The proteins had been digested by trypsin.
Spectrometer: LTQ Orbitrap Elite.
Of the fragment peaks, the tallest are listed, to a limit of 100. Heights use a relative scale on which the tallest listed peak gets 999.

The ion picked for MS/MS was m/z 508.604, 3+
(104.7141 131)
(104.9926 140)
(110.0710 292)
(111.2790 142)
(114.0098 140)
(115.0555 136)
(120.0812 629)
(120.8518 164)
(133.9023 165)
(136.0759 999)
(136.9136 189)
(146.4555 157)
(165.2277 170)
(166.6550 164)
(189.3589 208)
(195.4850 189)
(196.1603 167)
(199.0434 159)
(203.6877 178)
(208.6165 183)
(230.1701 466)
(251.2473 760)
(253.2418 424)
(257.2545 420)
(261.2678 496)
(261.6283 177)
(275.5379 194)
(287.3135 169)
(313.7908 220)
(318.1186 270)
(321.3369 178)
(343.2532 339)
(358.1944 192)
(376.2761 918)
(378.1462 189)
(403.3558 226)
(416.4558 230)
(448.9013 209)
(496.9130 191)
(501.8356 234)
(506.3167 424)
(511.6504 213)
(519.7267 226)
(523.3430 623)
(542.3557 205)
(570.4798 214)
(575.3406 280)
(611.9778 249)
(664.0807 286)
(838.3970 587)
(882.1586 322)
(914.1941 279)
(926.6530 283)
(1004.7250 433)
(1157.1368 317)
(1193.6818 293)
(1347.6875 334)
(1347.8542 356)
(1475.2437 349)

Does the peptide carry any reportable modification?
Yes, the peptide bears a TMT 6/10/11-plex tag on the N-terminus, carbamidomethylation on C3 and a TMT 6/10/11-plex tag on K8.

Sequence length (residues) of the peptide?
Its length is 8 residues.

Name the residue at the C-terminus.
Lysine, i.e. K.

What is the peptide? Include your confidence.
[TMT6plex]-IYC[Carbamidomethyl]GDYFK[TMT6plex]
How sure: 95%

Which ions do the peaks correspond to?
120.0812 = immonium F; 136.0759 = immonium Y; 230.1701 = intact tag; 343.2532 = b1; 376.2761 = y1; 506.3167 = b2; 523.3430 = y2; 838.3970 = b5

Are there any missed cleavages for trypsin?
No, none.

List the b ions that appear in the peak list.
b1, b2 and b5.

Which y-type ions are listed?
y1 and y2.